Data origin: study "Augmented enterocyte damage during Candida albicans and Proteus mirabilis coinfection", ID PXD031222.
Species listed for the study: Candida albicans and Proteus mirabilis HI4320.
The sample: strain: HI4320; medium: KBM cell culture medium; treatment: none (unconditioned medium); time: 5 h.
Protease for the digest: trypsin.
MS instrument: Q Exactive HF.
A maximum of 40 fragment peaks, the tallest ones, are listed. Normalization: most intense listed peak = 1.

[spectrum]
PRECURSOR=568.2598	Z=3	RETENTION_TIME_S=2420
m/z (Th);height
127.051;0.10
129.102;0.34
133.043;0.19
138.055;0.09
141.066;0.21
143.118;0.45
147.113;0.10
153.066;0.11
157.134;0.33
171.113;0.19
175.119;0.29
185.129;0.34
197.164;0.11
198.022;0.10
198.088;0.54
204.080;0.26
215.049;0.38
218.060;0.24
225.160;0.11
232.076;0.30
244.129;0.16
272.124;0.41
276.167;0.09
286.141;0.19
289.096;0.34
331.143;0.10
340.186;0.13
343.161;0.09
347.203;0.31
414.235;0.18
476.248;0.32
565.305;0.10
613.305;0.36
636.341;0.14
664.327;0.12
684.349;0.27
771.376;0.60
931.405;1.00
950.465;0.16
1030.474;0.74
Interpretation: AC[Carbamidomethyl]GLDGVVC[Carbamidomethyl]SAHEATR
Estimated confidence: 99%
Mods: carbamidomethylation on C2 and carbamidomethylation on C9
Error: +0.8 ppm
Bond coverage: 11 of 15
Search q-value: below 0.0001
Order not fixed by the main ion series: A1-C2, L4-V7
What each peak is: 931.405 y8 | 1030.474 y9 | 771.376 y7 | 143.118 GL-CO internal | 272.124 DGV internal | 613.305 y5 | 289.096 b3 | 476.248 y4 | 347.203 y3 | 232.076 b2 | 175.119 y1 | 684.349 y6 | 204.080 a2 | 218.060 C[Carbamidomethyl]G internal | 286.141 GLD internal | 133.043 Imm-C(cam) | 171.113 GL internal | 331.143 C[Carbamidomethyl]GL internal | 343.161 GLDG internal | 276.167 y2